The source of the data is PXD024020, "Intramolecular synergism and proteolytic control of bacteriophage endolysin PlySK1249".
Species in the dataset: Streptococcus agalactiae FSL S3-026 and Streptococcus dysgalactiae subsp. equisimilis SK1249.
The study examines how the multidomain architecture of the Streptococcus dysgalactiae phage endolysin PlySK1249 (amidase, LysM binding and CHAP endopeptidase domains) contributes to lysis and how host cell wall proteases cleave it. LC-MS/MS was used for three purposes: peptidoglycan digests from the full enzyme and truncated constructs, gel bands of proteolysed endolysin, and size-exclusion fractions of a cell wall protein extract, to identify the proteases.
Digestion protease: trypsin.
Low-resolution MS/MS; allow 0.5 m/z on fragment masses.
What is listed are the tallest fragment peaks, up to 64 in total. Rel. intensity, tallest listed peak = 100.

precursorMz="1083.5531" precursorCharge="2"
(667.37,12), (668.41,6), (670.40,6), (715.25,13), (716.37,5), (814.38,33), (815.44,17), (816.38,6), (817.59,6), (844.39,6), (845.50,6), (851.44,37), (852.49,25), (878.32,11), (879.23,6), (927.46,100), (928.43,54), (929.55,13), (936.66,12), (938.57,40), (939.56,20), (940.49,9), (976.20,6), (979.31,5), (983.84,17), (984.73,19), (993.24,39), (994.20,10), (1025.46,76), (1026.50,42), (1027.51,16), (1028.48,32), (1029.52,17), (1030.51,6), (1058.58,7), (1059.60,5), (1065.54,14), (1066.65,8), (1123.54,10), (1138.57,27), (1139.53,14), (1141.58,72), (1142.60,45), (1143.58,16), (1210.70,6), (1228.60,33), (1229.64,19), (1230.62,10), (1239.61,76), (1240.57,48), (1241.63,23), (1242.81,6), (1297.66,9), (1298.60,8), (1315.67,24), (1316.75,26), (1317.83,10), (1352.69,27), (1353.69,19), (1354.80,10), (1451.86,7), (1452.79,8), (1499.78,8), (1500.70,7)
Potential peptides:
  AEGDDKVVITLSSPSPQFIY - 0.99
Molecular formula: C98H152N22O33; Calculated mass: 2165.0892 Da; Intensity explained: 78%; Bonds covered: 10 of 19; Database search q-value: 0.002; Specificity: one end was not made by the enzyme
Fragment assignments: {"667.37": "y5", "668.41": "y5 iso1", "715.25": "b7", "716.37": "b7 iso1", "814.38": "b8", "815.44": "b8 iso1", "851.44": "y7", "852.49": "y7 iso1", "927.46": "b9", "928.43": "b9 iso1", "936.66": "b18 2+", "938.57": "y8", "939.56": "y8 iso1", "993.24": "b19 2+", "1025.46": "y9", "1026.50": "y9 iso1", "1028.48": "b10", "1029.52": "b10 iso1", "1123.54": "b11-H2O", "1138.57": "y10", "1139.53": "y10 iso1", "1141.58": "b11", "1142.60": "b11 iso1", "1210.70": "b12-H2O", "1228.60": "b12", "1229.64": "b12 iso1", "1239.61": "y11", "1240.57": "y11 iso1", "1297.66": "b13-H2O", "1315.67": "b13", "1352.69": "y12", "1353.69": "y12 iso1", "1451.86": "y13", "1499.78": "b15", "1500.70": "b15 iso1"}